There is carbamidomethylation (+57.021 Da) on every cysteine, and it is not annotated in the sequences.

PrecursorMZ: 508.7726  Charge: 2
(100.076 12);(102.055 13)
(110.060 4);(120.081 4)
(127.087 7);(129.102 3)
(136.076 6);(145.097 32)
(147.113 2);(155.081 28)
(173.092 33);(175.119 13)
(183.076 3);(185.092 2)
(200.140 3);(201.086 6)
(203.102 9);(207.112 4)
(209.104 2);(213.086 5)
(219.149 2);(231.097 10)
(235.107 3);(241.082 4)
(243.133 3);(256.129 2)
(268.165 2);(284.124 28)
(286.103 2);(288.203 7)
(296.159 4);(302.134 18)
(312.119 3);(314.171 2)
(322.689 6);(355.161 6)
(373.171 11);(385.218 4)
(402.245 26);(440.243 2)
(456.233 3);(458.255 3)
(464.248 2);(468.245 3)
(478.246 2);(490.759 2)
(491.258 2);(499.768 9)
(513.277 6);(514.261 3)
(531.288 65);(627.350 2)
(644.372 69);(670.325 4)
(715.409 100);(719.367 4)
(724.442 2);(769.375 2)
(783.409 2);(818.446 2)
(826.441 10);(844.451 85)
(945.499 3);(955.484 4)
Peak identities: y1 +R at 175.119, y2 +I at 288.203, y3 +N at 402.245, y4 +E at 531.288, y5 +L at 644.372, y5^2 at 322.689, y6 +A at 715.409, y7 +E at 844.451, y8 +T at 945.499, b2 +AT at 173.092, b3 +E at 302.134, b4 +A at 373.171, y3-NH3 at 385.218, y4-H2O at 513.277, y4-NH3 at 514.261, y5-NH3 at 627.350, y7-H2O at 826.441, y8-H2O^2 at 464.248, b2-H2O at 155.081, b3-H2O at 284.124, b4-H2O at 355.161, b5-H2O at 468.245, a2 at 145.097, precursor-H2O^2 at 499.768, int. EA-H2O at 183.076, int. EA at 201.086, int. TE-CO at 203.102, int. TE-H2O at 213.086, int. TE at 231.097, int. LE at 243.133, int. EAL-H2O at 296.159, int. EAL at 314.171, immonium E at 102.055
Likeliest peptide: ATEALENIR
Conf.: firm, 98%
Alternatives: none close
Mods: none
Molecular formula: C42H73N13O16
Calculated monoisotopic mass: 1015.5298 Da
Intensity explained: 86%
Bonds covered: 8 of 8

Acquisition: Instrument: Orbitrap Fusion ETD (fragmentation by HCD). Origin: chemical peptide synthesis.